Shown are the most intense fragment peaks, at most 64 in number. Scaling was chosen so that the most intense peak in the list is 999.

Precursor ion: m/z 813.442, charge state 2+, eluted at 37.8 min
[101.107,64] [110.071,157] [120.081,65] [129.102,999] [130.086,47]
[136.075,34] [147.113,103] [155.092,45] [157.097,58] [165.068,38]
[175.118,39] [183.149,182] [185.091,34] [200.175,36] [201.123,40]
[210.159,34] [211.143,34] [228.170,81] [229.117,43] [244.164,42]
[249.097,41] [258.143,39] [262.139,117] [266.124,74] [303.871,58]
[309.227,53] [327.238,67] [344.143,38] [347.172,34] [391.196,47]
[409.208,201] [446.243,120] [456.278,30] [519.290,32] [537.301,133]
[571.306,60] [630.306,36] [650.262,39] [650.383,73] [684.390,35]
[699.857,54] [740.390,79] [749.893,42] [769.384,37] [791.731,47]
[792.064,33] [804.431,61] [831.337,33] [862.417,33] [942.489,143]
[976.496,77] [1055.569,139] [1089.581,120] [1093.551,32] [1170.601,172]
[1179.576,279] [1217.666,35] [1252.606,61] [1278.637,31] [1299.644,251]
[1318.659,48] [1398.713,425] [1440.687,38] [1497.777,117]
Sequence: KVVEDIEYLKFDK (confidence 99%)
PTMs: none
Chemical formula: C76H120N16O23
Monoisotopic mass: 1624.8712 Da
Explained intensity: 70%
Cleavages seen: 11 of 12
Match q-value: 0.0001
From protein: NADH dehydrogenase [ubiquinone] 1 alpha subcomplex subunit 10, mitochondrial (NDUFA10, O95299)
Residues: 268-280
Protein's organism: Homo sapiens
Residues whose order the peaks leave open: E7-Y8
Fragment assignments:
147.113: y1
262.139: y2
409.208: y3
537.301: y4
650.383: y5
942.489: y7
1055.569: y8
1170.601: y9
1299.644: y10
1398.713: y11
699.857: y11²⁺
1497.777: y12
228.170: b2
327.238: b3
456.278: b4
571.306: b5
684.390: b6
976.496: b8
1089.581: b9
1217.666: b10
740.390: b12²⁺
129.102: y1-H2O
130.086: y1-NH3
391.196: y3-H2O
519.290: y4-H2O
210.159: b2-H2O
211.143: b2-NH3
309.227: b3-H2O
101.107: a1
200.175: a2
804.431: p-H2O²⁺
201.123: int VE-CO
229.117: int VE
344.143: int VED
120.081: immonium F
136.075: immonium Y

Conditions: Sample origin: Homo sapiens. Experimental condition: material: right atrium biopsy; clinical group: mitral valve regurgitation; fraction: 2. The protease used was trypsin. Instrument: Q Exactive (fragmentation by HCD).